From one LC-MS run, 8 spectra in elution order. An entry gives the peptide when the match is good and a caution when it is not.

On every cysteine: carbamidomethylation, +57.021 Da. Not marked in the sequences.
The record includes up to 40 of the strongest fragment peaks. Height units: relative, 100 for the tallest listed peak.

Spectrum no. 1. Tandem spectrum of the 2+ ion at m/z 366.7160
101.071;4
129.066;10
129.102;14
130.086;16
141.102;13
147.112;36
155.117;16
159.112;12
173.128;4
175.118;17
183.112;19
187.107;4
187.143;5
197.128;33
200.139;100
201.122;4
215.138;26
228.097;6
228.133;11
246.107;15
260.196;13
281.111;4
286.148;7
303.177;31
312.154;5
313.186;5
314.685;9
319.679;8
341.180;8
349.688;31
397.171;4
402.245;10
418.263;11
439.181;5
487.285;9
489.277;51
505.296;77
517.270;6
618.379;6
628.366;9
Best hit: NISGTIK
ID confidence: good, 90%
Mods: none; Neutral mass: 731.417 Da
Fragment matches: 200.139 a2, 505.296 y5, 147.112 y1, 197.128 TI-H2O internal, 215.138 TI internal, 130.086 y1-NH3, 246.107 SGT internal, 129.102 y1-H2O, 260.196 y2, 228.133 b2, 418.263 y4, 487.285 y5-H2O, 228.097 SGT-H2O internal, 618.379 y6, 187.143 TI-CO internal, 201.122 y4-NH3(2+)

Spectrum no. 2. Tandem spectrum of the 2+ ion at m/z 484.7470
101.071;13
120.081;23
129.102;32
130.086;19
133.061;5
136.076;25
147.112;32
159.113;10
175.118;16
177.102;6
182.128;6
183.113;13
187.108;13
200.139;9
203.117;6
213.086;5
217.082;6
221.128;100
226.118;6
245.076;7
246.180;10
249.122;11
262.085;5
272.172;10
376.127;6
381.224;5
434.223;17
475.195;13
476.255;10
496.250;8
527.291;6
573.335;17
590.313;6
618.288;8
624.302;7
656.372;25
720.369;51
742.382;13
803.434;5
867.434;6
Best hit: TFM[Oxidation]NNVVK
ID confidence: good, 85%
Mods: oxidation on M3; Neutral mass: 967.479 Da
Fragment matches: 221.128 a2, 720.369 y6, 147.112 y1, 129.102 y1-H2O, 656.372 y6-CH4SO, 120.081 immonium F, 130.086 y1-NH3, 573.335 y5, 434.223 y7(2+), 475.195 M[Oxidation]NNV internal, 249.122 b2, 246.180 y2, 867.434 y7, 376.127 M[Oxidation]NN internal, 262.085 M[Oxidation]N internal, 803.434 y7-CH4SO

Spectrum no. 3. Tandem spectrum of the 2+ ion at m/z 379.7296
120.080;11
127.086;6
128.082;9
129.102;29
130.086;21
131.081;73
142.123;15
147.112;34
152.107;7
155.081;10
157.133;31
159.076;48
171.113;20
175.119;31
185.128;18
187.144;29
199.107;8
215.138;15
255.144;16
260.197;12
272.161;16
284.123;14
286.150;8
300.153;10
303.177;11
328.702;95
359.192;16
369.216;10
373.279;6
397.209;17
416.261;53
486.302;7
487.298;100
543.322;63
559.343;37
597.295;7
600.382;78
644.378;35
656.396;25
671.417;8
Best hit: SALALQR
ID confidence: tentative, 50%
Not ruled out: SAIALQR [tentative, 50%]
Neutral mass: 757.445 Da
Fragment matches, taking the likeliest candidate: 487.298 y4, 600.382 y5, 131.081 a2, 416.261 y3, 159.076 b2, 157.133 AL-CO internal, 175.119 y1, 185.128 AL internal, 272.161 b3, 303.177 y2, 286.150 y2-NH3, 671.417 y6

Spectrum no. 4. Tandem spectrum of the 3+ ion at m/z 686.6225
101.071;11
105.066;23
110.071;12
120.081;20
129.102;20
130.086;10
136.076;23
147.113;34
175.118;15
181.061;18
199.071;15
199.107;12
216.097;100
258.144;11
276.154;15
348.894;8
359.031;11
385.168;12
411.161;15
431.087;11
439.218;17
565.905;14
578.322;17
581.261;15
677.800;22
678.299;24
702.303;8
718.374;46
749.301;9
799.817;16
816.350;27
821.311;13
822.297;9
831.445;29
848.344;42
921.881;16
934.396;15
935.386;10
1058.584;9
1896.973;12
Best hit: SQFPTADM[Oxidation]NGGSFHSDSEK
ID confidence: good, 90%
Mods: oxidation on M8; Neutral mass: 2056.846 Da
Fragment matches: 216.097 b2, 848.344 b16(2+), 147.113 y1, 129.102 y1-H2O, 120.081 immonium F, 921.881 y17(2+), 799.817 y15(2+), 276.154 y2, 199.071 b2-NH3, 565.905 y16(3+), 199.107 PT internal, 110.071 immonium H, 385.168 PTAD internal, 258.144 y2-H2O, 101.071 immonium Q, 130.086 y1-NH3, 749.301 y14(2+), 702.303 y6

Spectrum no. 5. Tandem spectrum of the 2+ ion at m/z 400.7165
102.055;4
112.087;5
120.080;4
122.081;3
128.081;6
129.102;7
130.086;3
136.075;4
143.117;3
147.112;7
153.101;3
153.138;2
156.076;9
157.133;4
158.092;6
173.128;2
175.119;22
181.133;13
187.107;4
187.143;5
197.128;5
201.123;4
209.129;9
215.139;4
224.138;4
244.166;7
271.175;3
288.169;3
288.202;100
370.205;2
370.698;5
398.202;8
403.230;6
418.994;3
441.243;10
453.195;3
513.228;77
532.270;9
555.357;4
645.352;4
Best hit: no confident match
Neutral mass: 799.418 Da

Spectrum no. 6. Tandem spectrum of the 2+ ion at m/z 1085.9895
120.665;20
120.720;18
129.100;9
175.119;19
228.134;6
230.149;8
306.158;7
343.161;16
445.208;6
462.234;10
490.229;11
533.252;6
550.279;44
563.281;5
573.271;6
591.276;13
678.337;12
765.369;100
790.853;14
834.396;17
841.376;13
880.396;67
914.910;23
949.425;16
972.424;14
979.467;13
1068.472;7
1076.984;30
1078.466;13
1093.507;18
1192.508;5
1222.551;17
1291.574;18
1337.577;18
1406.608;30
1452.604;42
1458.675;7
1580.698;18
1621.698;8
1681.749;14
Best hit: unassigned
Neutral mass: 2169.964 Da

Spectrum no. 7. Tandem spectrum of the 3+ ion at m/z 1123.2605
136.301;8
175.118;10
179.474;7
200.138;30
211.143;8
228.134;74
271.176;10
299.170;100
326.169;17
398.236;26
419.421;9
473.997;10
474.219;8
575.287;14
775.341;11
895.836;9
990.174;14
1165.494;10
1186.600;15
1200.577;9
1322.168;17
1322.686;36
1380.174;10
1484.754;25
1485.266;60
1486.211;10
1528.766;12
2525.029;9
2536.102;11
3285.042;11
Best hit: unknown
Neutral mass: 3366.760 Da

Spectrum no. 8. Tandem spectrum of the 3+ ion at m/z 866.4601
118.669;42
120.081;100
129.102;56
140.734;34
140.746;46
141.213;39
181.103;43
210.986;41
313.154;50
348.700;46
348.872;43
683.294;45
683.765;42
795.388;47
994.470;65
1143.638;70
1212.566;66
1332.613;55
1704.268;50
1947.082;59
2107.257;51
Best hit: unassigned
Neutral mass: 2596.358 Da

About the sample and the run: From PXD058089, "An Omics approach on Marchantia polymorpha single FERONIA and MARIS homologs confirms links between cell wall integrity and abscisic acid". The biological source of the sample is Marchantia polymorpha. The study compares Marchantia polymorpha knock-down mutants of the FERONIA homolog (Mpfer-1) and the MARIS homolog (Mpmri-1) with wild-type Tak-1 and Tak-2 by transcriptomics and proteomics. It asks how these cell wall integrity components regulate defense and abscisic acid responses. Recorded for this sample: run type: fraction series; material: thallus with rhizoids; pooled conditions: Tak-1, Tak-2, Mpfer-1, Mpmri-1; extract: strong cation exchange fractionation; fraction: SCX fraction 6. Protein digestion was performed with trypsin. Fragmentation was carried out by HCD, with Q Exactive Plus as the instrument.